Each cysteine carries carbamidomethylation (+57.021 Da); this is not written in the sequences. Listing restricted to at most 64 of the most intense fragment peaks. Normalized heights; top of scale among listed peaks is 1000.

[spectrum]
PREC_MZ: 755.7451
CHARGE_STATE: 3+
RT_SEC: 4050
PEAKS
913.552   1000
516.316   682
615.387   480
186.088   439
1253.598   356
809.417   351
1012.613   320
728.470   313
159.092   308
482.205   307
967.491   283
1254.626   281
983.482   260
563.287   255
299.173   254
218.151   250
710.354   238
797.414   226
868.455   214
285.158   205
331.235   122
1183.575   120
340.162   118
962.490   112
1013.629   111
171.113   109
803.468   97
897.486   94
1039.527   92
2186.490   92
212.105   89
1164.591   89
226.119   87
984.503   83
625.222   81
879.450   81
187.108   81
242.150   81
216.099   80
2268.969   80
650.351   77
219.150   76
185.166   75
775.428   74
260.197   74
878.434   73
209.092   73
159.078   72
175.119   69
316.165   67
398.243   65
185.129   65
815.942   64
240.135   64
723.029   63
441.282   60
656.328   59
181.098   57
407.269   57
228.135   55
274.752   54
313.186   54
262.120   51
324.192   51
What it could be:
* KGDYVFVSAASGAVGQLVGQLAK (prob. 99%)
Mods: none; Theoretical neutral mass: 2264.2165 Da; Bond coverage: 11 of 22; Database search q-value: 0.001; Precursor neutral mass: 2264.213 Da
Labelled peaks: 159.078 = internal SA | 171.113 = internal AV | 185.129 = internal LA | 186.088 = internal GQ | 187.108 = internal VS | 216.099 = internal ASG | 218.151 = y2 | 228.135 = internal GAV | 242.150 = internal QL | 285.158 = internal VGQ | 299.173 = internal GQL | 313.186 = internal QLA | 331.235 = y3 | 398.243 = internal VGQL | 441.282 = y4-H2O | 516.316 = y5 | 563.287 = b5 | 615.387 = y6 | 710.354 = b6 | 728.470 = y7 | 809.417 = b7 | 878.434 = b8-H2O | 913.552 = y9 | 967.491 = b9 | 1012.613 = y10

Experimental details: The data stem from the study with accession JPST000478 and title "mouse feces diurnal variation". Fecal metaproteome; shotgun LC-MS/MS on a Q Exactive. Protease for the digest: trypsin. For these measurements the instrument was Q Exactive.